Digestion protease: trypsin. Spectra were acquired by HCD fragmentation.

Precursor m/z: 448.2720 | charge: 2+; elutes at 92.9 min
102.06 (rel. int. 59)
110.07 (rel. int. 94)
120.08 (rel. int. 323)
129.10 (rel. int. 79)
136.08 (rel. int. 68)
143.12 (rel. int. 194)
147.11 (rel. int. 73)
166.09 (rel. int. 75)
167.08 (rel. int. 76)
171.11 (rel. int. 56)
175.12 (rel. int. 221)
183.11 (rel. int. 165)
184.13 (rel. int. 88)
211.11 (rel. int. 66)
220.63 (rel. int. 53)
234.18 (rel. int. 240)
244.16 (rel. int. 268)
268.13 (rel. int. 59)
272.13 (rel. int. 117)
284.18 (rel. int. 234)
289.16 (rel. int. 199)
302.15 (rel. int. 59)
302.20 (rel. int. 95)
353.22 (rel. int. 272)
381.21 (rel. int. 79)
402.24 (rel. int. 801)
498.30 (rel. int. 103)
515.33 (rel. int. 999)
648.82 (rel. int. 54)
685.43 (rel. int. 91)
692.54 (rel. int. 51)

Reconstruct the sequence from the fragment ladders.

The precursor m/z of 448.2720 at charge 2+ translates to a neutral mass of 894.529 Da.

The y series goes from the C-terminus, and its starting value is water plus a proton (19.018):
y1 175.12: +156.10 = R
y2 289.16: +114.04 = N
y3 402.24: +113.08 = L/I
y4 515.33: +113.09 = L/I
y6 685.43: +170.10 = a mass that would fit A + V, or G + L/I
The gap from the last y ion to the whole peptide (MH+) is 210.11, which corresponds to a gap (residues unknown)

The b series is read from the N-terminus and starts from a proton (1.007):
b ion 211.11: +210.10 = a gap (residues unknown)
b ion 268.13: +57.02 = G
b ion 381.21: +113.08 = L/I

That gives (210.10 Da)GLLLNR; these steps do not settle the rest. L stands for leucine or isoleucine, which have the same mass.

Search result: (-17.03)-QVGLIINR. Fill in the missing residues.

The gap of 210.10 is (-17.03)-QV, calculated 210.100.
Calculated mass 894.529 Da; observed 894.529 Da.

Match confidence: 0.99
Fragment ions: 143.12: int. GL-CO, 171.11: int. GL, 175.12: y1, 183.11: a2, 211.11: b2, 268.13: b3, 272.13: y2-NH3, 289.16: y2, 353.22: a4, 381.21: b4, 402.24: y3, 498.30: y4-NH3, 515.33: y4, 685.43: y6